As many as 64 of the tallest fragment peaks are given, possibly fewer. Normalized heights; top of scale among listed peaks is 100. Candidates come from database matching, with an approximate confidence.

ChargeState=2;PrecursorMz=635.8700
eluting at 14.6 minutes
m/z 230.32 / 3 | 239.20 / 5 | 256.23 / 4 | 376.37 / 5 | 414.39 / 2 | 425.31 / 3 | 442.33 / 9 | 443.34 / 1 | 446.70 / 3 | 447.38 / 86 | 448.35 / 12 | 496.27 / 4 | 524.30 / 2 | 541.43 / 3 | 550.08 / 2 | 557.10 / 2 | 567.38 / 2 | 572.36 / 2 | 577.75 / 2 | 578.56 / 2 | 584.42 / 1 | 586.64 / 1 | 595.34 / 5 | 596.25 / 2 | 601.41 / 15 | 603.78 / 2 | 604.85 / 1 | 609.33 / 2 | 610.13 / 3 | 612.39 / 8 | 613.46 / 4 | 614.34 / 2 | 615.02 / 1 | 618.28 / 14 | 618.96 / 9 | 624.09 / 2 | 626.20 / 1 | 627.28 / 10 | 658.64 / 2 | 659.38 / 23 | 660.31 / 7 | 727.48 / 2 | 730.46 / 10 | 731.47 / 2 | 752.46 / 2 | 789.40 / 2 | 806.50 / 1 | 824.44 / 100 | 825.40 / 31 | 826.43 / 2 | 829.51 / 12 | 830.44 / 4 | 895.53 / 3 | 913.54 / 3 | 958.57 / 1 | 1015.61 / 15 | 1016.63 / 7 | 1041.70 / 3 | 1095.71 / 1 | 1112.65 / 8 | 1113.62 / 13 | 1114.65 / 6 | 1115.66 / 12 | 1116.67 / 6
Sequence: VRGEVAPDAK[TMT6plex] 99%
Modified residues: a TMT 6/10/11-plex tag on K10
Error: +0.8 ppm
Explained intensity: 71%
Backbone bonds with an ion: 6 of 9
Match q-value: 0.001
Protein: Galectin-1 (LGALS1, P09382)
Residues: 20-29
Stretches of unproven order: V1-R2, G3-E4, P7-D8
Fragment annotation:
mz,ion
376.37,y(1)
447.38,y(2)
659.38,y(4)
730.46,y(5)
829.51,y(6)
1015.61,y(8)
256.23,b(2)
442.33,b(4)
541.43,b(5)
612.39,b(6)
824.44,b(8)
895.53,b(9)
239.20,b(2)-NH3
425.31,b(4)-NH3
524.30,b(5)-NH3
595.34,b(6)-NH3
806.50,b(8)-H2O
414.39,a(4)
443.34,b(4) M+1
448.35,y(2) M+1
596.25,b(6)-NH3 M+1
613.46,b(6) M+1
660.31,y(4) M+1
731.47,y(5) M+1
825.40,b(8) M+1
830.44,y(6) M+1
1016.63,y(8) M+1

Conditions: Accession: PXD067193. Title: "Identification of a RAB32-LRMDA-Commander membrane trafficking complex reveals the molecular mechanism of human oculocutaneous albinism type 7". Sample source (organism): Homo sapiens. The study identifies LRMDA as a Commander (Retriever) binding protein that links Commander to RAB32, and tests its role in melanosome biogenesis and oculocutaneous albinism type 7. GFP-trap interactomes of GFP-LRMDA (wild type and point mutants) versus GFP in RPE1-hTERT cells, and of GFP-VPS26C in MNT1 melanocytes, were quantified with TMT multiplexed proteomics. Digestion of the proteins employed trypsin. These are CID spectra. The fragment scans are low resolution (about ±0.5 m/z).